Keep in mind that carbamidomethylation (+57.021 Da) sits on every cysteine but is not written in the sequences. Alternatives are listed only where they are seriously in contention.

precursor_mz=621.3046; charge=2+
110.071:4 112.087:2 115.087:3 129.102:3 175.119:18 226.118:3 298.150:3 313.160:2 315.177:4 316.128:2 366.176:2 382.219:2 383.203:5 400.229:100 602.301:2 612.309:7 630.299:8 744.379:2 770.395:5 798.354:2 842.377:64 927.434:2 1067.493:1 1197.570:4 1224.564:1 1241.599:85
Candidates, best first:
1. TGRWEPDPQR: highly likely
Modifications: none | Molecular formula: C53H80N18O17 | Mass error: -0.2 ppm | Explained intensity: 92% | Bonds covered: 4 of 9 | Source protein: Amyloid beta precursor like protein 1 (APLP1, P51693) | Protein's organism: Homo sapiens | Neutral mass: 1240.595 Da | Residues whose order the peaks leave open: T1-R3, W4-E5, P6-D7, P8-Q9
Peaks accounted for:
110.071 4 ?
112.087 2 immonium R-NH3
115.087 3 ?
129.102 3 ?
175.119 18 y1
226.118 3 int(PQ)
298.150 3 b3-NH3
313.160 2 ?
315.177 4 b3
316.128 2 int(WE)
366.176 2 ?
382.219 2 y3-H2O
383.203 5 y3-NH3
400.229 100 y3
602.301 2 a5
612.309 7 y5
630.299 8 b5
744.379 2 ?
770.395 5 ?
798.354 2 ?
842.377 64 b7
927.434 2 y7
1067.493 1 b9
1197.570 4 ?
1224.564 1 ?
1241.599 85 prec

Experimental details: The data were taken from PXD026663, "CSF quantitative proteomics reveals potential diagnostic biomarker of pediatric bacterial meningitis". Sample origin: Homo sapiens. Sample details: material: cerebrospinal fluid. Digest: trypsin. Instrument = Q Exactive. Where isotope peaks gave a fragment's charge, it was converted to its singly charged m/z.